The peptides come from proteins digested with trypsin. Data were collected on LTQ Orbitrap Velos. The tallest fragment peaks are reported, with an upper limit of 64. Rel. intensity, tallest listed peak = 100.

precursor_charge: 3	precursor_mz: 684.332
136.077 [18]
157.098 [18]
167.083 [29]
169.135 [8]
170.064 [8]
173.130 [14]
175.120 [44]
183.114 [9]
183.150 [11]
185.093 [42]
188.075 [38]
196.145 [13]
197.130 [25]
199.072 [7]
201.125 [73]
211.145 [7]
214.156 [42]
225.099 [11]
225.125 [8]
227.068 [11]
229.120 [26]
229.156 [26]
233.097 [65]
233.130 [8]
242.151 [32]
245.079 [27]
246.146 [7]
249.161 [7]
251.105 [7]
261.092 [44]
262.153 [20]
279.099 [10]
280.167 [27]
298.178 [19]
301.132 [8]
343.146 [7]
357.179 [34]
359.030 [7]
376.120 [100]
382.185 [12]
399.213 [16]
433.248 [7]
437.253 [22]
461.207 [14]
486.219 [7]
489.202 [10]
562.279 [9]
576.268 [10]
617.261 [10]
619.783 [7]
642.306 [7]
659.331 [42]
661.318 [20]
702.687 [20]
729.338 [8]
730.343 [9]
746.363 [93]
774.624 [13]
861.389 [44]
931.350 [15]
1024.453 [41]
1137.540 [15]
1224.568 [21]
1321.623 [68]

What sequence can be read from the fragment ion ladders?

Precursor record: m/z 684.332 | charge 3+ | neutral mass 2049.974 Da.

From a start of water plus a proton (19.018), the y ions read from the C-terminal end:
y1 175.120: +156.102 = R
y2 262.153: +87.033 = S
y3 399.213: +137.060 = H
y4 562.279: +163.066 = Y
y5 659.331: +97.052 = P
y6 746.363: +87.032 = S
y7 861.389: +115.026 = D
y8 1024.453: +163.064 = Y
y9 1137.540: +113.087 = L/I
y10 1224.568: +87.028 = S
y11 1321.623: +97.055 = P
Taking the last y ion from MH+ leaves 729.36 = residues left unassigned

For the b series, read from the N-terminus and start from a proton (1.007):
b2 261.092: +260.085 = tentatively E + M, order unknown
b3 376.120: +115.028 = D
b4 489.202: +113.082 = L/I
b5 617.261: +128.059 = Q
b6 730.343: +113.082 = L/I

These singly charged ions give only part of the sequence: <gap 260.085>DLQLPSLYDSPYHSR. L is written for L/I.

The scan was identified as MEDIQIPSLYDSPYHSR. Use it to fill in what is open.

- ME: calculated 260.083, observed 260.085
The whole peptide comes to 2049.947 Da, against 2049.974 measured.

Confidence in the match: confident
Peak annotations: 136.077 Imm-Y, 157.098 PS-CO internal, 167.083 PS-H2O internal, 173.130 SL-CO internal, 175.120 y1, 183.114 SL-H2O internal, 183.150 IP-CO internal, 185.093 PS internal, 201.125 SL internal, 211.145 IP internal, 214.156 IQ-CO internal, 225.099 HS internal, 227.068 ED-H2O internal, 229.120 DI internal, 233.097 a2, 242.151 IQ internal, 245.079 ED internal, 251.105 YD-CO internal, 261.092 b2, 262.153 y2, 279.099 YD internal, 280.167 IPS-H2O internal, 298.178 IPS internal, 301.132 YH internal, 357.179 DIQ internal, 376.120 b3, 382.185 y3-NH3, 399.213 y3, 461.207 a4, 486.219 EDIQ internal, 489.202 b4, 562.279 y4, 576.268 PSLYD internal, 617.261 b5, 642.306 y5-NH3, 659.331 y5, 661.318 y11²⁺, 729.338 y6-NH3, 730.343 b6, 746.363 y6, 861.389 y7, 1024.453 y8, 1137.540 y9, 1224.568 y10, 1321.623 y11